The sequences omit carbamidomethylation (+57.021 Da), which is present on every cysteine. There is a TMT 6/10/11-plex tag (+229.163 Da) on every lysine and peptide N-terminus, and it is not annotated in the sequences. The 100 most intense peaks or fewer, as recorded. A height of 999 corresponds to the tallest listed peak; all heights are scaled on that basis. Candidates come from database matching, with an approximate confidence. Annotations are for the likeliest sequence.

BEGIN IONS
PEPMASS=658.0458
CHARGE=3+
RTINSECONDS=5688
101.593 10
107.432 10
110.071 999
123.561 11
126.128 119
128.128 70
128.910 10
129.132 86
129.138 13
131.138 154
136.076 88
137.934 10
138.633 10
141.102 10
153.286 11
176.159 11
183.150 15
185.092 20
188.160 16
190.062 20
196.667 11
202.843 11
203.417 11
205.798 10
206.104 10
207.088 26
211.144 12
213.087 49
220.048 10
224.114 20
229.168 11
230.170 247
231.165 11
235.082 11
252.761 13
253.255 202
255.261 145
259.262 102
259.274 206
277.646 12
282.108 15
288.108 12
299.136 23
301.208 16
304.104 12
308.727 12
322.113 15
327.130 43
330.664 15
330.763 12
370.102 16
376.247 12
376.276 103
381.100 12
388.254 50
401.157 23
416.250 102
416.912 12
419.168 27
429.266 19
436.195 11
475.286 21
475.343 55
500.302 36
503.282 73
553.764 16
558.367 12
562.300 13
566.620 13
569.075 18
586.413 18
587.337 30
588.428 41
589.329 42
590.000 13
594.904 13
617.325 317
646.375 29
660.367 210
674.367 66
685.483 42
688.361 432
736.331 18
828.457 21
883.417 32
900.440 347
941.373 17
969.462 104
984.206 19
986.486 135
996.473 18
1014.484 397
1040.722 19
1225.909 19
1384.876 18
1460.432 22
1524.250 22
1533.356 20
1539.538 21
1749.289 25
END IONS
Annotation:
- cleaved tag, 230.17
- reporter ion, 131.14
- reporter ion, 126.13
- y1, 376.28
- reporter ion, 129.13
- reporter ion, 128.13
- b5, 674.37
- y2, 475.34
- y4, 685.48
- y3, 588.43
- b3, 500.30
- b4, 587.34
- a5, 646.38
- b2, 429.27
- b1, 301.21
- reporter ion, 129.14
Top hit: AQASSLQGGGSNPLVK
Chance of being right: 90%
Modifications: only the fixed ones; Theoretical neutral mass: 1971.1155 Da; Precursor mass error: +0.0 ppm; Cleavages seen: 9 of 15; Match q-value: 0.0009; Neutral mass: 1971.116 Da; Order taken from the database: L6-N12

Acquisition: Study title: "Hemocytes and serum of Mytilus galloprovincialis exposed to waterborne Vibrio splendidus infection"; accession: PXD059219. The sample was taken from Mytilus galloprovincialis. The sample: run type: fraction series; material: hemocytes; tmt mix: 5 control and 5 Vibrio splendidus infected pools; fraction: high pH fraction 6. The protease used was trypsin. Instrument | LTQ Orbitrap Elite.